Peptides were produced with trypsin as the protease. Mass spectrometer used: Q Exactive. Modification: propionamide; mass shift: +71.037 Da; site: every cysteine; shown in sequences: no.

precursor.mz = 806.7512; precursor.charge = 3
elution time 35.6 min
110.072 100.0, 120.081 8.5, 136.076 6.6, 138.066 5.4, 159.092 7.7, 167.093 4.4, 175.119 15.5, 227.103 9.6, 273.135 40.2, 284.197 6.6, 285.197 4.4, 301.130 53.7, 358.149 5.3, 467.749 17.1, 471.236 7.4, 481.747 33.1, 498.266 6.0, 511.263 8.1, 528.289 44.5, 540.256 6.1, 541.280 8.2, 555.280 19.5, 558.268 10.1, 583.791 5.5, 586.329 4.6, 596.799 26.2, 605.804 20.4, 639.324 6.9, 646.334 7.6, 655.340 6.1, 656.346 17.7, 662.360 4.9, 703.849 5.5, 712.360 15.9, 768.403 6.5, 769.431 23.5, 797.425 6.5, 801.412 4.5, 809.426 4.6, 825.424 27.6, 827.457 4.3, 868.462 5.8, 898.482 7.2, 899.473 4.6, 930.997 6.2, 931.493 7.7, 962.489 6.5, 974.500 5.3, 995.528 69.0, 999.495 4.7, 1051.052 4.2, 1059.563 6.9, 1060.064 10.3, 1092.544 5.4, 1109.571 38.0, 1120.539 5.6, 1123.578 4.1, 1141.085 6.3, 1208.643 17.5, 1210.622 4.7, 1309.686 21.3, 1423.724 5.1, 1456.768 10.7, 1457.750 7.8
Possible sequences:
* HYGLSPLGHFTVNPEIQPGAQR: 99%
Mods: none | Theoretical neutral mass: 2417.2240 Da | Explained intensity: 87% | Bond coverage: 17 of 21 | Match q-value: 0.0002 | Measured neutral mass: 2417.232 Da | Residues whose order the peaks leave open: P6-L7, P18-Q21
Fragment assignments: 110.072 imm H; 120.081 imm F; 136.076 imm Y; 175.119 y1; 227.103 internal-PE; 273.135 a2; 301.130 b2; 358.149 b3; 471.236 b4; 481.747 b9++; 498.266 y9++; 511.263 y5-NH3; 528.289 y5; 540.256 b5-H2O; 555.280 b10++; 558.268 b5; 596.799 b11-H2O++; 605.804 b11++; 639.324 y6-NH3; 646.334 b12-H2O++; 655.340 b12++; 656.346 y6; 703.849 b13-NH3++; 712.360 b13++; 768.403 b7; 769.431 y7; 797.425 y14++; 825.424 b8; 898.482 y8; 930.997 y17++; 931.493 y17++ M+1; 962.489 b9; 974.500 y18++; 995.528 y9; 1051.052 y20-NH3++; 1059.563 y20++; 1060.064 y20++ M+1; 1092.544 y10-NH3; 1109.571 b10; 1141.085 y21++; 1208.643 y11; 1210.622 b11; 1309.686 b12; 1423.724 b13; 1456.768 y13